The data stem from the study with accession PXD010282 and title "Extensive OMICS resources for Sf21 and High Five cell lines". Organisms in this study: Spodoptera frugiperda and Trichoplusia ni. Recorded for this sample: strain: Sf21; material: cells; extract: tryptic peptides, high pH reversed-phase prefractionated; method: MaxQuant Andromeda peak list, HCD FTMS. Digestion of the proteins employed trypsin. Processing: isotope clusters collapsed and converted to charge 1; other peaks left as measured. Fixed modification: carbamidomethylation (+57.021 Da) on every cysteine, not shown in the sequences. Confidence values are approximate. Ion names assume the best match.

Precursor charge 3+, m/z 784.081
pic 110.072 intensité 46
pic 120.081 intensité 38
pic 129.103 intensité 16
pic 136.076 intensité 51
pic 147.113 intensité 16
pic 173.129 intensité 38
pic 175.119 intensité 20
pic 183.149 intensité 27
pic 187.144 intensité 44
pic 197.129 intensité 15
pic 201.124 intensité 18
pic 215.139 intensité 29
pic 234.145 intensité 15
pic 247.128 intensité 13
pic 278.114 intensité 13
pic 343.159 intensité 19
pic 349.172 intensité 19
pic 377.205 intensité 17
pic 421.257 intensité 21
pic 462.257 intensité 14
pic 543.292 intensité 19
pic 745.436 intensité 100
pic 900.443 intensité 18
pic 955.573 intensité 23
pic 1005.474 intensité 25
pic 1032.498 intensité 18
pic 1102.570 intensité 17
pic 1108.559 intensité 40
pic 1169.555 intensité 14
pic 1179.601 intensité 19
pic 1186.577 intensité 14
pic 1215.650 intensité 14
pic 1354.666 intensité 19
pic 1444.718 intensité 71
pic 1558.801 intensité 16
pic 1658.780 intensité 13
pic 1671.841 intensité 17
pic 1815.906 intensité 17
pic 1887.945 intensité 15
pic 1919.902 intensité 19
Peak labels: 147.113 = y1 +K; 377.205 = y3 +TE; 1005.474 = y8; 421.257 = b4; 745.436 = b7 +PIN; 955.573 = b9 +PI; 1102.570 = b19++; 129.103 = y1-H2O; 1815.906 = y15-NH3; 1215.650 = b11-NH3; 110.072 = imm(H); 136.076 = imm(Y)
Proposed peptides:
1) AVLHPINPIYNIEEQELTEK	fairly confident
Modifications: none; Elemental formula: C106H168N26O34; Share of listed intensity explained: 36%; Bonds covered: 6 of 19; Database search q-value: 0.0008; From protein: Mitochondrial Rho GTPase (LOC118266688, A0A2H1VAL5); Protein positions: 170-189; Protein's organism: Spodoptera frugiperda; Neutral mass: 2349.221 Da